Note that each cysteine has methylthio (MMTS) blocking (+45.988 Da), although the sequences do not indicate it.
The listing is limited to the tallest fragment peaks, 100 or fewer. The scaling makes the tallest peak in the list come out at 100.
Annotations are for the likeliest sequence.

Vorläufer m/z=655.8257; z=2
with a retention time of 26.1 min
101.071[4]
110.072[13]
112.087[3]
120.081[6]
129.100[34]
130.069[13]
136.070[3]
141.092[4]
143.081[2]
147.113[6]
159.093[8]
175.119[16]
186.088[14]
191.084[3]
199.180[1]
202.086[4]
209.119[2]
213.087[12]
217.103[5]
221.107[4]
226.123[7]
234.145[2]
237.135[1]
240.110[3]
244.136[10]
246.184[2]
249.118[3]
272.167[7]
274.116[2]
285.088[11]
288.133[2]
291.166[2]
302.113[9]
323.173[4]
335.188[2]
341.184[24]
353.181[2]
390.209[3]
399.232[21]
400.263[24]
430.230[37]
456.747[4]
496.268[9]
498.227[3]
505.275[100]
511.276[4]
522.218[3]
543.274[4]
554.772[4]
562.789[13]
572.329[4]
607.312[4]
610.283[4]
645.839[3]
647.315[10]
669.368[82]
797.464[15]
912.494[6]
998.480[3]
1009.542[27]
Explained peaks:
R-NH3 immonium: 112.087
W immonium: 159.093
y1: 175.119
internal DP: 213.087
a2: 274.116
b2: 302.113
y6(2+): 335.188
internal PDK: 341.184
y7(2+): 399.232
y3: 400.263
y8(2+): 456.747
y9-H2O(2+): 496.268
y9(2+): 505.275
y10(2+): 562.789
internal PDKPGD: 610.283
parent-NH3(2+): 647.315
y6: 669.368
y7: 797.464
y8: 912.494
y9: 1009.542
Likeliest peptide: WDPDKPGDKPR
Match confidence: 0.99
Chemical formula: C58H87N17O18; Theoretical neutral mass: 1309.6415 Da; Precursor error: -3.5 ppm; Explained intensity: 62%; Bond coverage: 7 of 10; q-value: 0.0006; From protein: Succinate dehydrogenase [ubiquinone] iron-sulfur subunit, mitochondrial (SDHB, Q9YHT2); Residues: 57-67; Residues whose order the peaks leave open: P6-D8, K9-P10

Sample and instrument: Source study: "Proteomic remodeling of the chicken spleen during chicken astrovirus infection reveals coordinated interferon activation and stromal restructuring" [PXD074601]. The biological source of the sample is Gallus gallus. Conditions of this sample: strain: specific-pathogen-free White Leghorn; material: spleen; time: 4 days post-infection. The proteins had been digested by trypsin. The experiment used Q Exactive as its mass spectrometer.